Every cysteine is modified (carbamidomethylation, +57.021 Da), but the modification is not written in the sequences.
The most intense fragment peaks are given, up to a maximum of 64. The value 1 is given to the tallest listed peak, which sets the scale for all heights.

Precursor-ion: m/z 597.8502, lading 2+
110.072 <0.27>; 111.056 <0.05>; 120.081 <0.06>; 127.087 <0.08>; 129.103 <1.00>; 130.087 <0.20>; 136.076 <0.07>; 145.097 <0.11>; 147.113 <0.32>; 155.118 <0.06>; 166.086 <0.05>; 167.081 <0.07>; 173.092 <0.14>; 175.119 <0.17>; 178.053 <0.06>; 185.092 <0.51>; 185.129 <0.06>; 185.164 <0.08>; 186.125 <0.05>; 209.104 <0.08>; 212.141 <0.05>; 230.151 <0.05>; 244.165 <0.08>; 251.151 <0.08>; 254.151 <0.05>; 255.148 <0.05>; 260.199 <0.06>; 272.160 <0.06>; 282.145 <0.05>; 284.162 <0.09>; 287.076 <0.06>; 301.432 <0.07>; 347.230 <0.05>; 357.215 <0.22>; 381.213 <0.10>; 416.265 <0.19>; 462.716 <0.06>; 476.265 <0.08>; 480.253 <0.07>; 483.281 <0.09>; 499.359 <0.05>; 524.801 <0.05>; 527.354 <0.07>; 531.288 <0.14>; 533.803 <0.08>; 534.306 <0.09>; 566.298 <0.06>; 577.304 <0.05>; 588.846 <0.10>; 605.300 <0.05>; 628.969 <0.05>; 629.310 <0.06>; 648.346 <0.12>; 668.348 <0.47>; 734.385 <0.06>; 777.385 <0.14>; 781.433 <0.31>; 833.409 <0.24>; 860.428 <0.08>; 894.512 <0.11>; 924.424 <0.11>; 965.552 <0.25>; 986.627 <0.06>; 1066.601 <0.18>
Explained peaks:
110.072,imm H
175.119,y1
212.141,b2-H2O
230.151,b2
284.162,b3-NH3
381.213,b7-H2O^2
416.265,y4
483.281,y9^2
499.359,a5
524.801,y10-H2O^2
527.354,b5
531.288,y5
533.803,y10^2
534.306,y10^2 isotope
588.846,precursor-H2O^2
668.348,y6
781.433,y7
894.512,y8
965.552,y9
1066.601,y10
Potential peptides:
- KTALIHDGLAR, confident, 99%
Formula: C52H91N17O15; Theoretical neutral mass: 1193.6881 Da; Share of listed intensity explained: 36%; Backbone bonds with an ion: 8 of 10; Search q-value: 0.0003; From protein: 40S ribosomal protein S12 (rps12, Q6PC90); Position in protein: 23-33; Organism: Danio rerio; Neutral mass: 1193.686 Da; Cleavage: one end was not made by the enzyme; Stretches of unproven order: G8-A10

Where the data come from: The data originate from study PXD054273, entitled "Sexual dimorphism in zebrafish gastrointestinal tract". The material is from Danio rerio. Experimental condition: material: gastrointestinal tract. Proteolytic enzyme: trypsin. The instrument in this experiment was Q Exactive HF; ions were fragmented by HCD.